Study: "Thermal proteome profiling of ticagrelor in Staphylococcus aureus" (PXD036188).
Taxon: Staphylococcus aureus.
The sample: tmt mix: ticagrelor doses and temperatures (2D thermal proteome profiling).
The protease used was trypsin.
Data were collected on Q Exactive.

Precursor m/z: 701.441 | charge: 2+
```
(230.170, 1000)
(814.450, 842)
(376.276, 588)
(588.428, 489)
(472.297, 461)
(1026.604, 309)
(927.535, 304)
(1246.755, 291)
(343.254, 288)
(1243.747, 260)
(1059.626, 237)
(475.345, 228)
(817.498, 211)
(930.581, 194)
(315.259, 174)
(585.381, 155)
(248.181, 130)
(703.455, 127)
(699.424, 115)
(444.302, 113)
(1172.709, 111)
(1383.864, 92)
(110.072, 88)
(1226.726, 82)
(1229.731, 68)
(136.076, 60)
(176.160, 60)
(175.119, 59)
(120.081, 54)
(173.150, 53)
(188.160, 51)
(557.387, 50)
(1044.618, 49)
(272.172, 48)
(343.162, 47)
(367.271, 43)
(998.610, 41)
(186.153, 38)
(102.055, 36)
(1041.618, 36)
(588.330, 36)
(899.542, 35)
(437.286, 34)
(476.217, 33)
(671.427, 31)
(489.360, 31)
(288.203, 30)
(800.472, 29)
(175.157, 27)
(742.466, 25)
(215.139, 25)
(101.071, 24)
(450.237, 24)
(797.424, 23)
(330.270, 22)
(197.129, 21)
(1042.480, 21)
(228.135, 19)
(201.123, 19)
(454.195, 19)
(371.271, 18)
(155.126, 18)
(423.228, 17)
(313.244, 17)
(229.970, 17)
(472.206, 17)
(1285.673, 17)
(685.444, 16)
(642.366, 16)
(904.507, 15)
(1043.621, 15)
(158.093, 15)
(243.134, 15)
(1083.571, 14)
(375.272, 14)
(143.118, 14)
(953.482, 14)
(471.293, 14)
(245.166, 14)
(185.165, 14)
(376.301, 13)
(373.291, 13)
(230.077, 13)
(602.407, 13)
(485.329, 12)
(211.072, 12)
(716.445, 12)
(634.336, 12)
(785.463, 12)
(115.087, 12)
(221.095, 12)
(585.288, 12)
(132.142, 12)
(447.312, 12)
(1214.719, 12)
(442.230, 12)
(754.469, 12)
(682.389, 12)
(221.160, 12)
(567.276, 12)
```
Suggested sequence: (+229.16)-LELNDLVK(+229.16)
ID confidence: 0.99
Mods: a TMT 6/10/11-plex tag on the N-terminus and a TMT 6/10/11-plex tag on K8
Calculated mass: 1400.8645 Da
Share of listed intensity explained: 72%
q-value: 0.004
Protein match: Large ribosomal subunit protein bL12 (rplL, P66061)
Neutral mass: 1400.867 Da
Termini: one end was not made by the enzyme
Ion assignments: 102.055 imm. E, 215.139 int EL-CO, 228.135 int LN, 230.077 int ND, 230.170 tag ion, 243.134 int EL, 315.259 a1, 343.162 int LND, 343.254 b1, 376.276 y1, 442.230 int NDLV, 444.302 a2, 472.206 int ELND, 472.297 b2, 475.345 y2, 557.387 a3, 585.381 b3, 588.428 y3, 671.427 a4, 685.444 y4-H2O, 699.424 b4, 703.455 y4, 797.424 b5-NH3, 800.472 y5-NH3, 814.450 b5, 817.498 y5, 899.542 a6, 927.535 b6, 930.581 y6, 998.610 a7, 1026.604 b7, 1041.618 y7-H2O, 1059.626 y7